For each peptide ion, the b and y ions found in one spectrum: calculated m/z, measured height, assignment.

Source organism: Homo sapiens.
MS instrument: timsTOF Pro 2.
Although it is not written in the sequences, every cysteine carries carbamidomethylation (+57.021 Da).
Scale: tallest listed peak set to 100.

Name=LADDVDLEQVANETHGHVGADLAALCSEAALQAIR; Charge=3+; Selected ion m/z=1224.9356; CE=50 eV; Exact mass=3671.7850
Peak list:
(600.383 50) y5
(629.278 30) b6
(742.457 62) y7
(871.404 29) b8
(922.924 61) b17++
(958.532 7) y9
(972.458 100) b18++
(999.463 31) b9
(1036.488 45) b20++
(1098.531 19) b10
(1118.562 23) y10
(1150.543 42) b22++
(1169.568 42) b11
(1186.062 52) b23++
(1221.580 48) b24++
(1231.646 8) y11
(1278.122 84) b25++
(1302.683 8) y12
(1337.672 54) y26++
(1401.654 41) b27++
(1466.223 77) y28++
(1672.869 7) y16

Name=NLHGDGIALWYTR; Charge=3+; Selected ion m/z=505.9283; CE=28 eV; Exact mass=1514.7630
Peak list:
(276.167 76) y2
(313.158 49) y4++
(354.177 38) b7++
(365.193 43) b3
(422.215 34) b4
(439.230 67) y3
(490.272 44) y8++
(537.242 67) b5
(576.296 17) y10++
(594.263 80) b6
(620.809 47) b11++
(625.309 73) y4
(644.825 49) y11++
(707.347 90) b7
(738.393 90) y5
(778.384 64) b8
(809.430 67) y6
(891.468 100) b9
(1077.548 22) b10

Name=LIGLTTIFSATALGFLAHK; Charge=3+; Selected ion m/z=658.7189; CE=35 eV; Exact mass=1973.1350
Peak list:
(284.172 80) y2
(355.209 73) y3
(428.756 100) y8++
(498.329 49) b5
(615.361 42) y5
(672.383 38) y6
(785.467 8) y7
(856.504 58) y8
(859.529 48) b8
(874.491 57) y17++
(957.552 9) y9
(1028.589 32) y10
(1115.621 46) y11
(1118.646 47) b11
(1262.689 38) y12